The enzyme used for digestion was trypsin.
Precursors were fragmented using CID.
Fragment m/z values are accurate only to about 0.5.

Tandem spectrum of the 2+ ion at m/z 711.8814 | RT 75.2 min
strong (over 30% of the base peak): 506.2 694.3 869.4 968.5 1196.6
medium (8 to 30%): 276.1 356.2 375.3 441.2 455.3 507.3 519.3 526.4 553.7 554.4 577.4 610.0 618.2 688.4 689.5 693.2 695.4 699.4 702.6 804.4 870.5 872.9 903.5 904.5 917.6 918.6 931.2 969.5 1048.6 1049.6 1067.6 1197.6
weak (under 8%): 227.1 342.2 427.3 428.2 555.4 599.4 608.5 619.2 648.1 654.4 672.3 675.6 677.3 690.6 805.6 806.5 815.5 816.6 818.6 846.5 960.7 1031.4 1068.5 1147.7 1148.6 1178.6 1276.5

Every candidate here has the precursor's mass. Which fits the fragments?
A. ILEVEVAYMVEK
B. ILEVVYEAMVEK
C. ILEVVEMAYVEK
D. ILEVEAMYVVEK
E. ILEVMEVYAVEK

Best fit: B

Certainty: very high
Peak assignments:
* 227.1 = b2
* 276.1 = y2
* 356.2 = b3
* 375.3 = y3
* 427.3 = a4
* 455.3 = b4
* 506.2 = y4
* 507.3 = y4 M+1
* 526.4 = a5
* 554.4 = b5
* 555.4 = b5 M+1
* 577.4 = y5
* 688.4 = y6-H2O
* 689.5 = a6 or y6-NH3
* 699.4 = b6-H2O
* 846.5 = b7
* 869.4 = y7
* 870.5 = y7 M+1
* 917.6 = b8
* 918.6 = b8 M+1
* 968.5 = y8
* 969.5 = y8 M+1
* 1048.6 = b9
* 1049.6 = b9 M+1
* 1067.6 = y9
* 1068.5 = y9 M+1
* 1147.7 = b10
* 1148.6 = b10 M+1
* 1178.6 = y10-H2O
* 1196.6 = y10
* 1197.6 = y10 M+1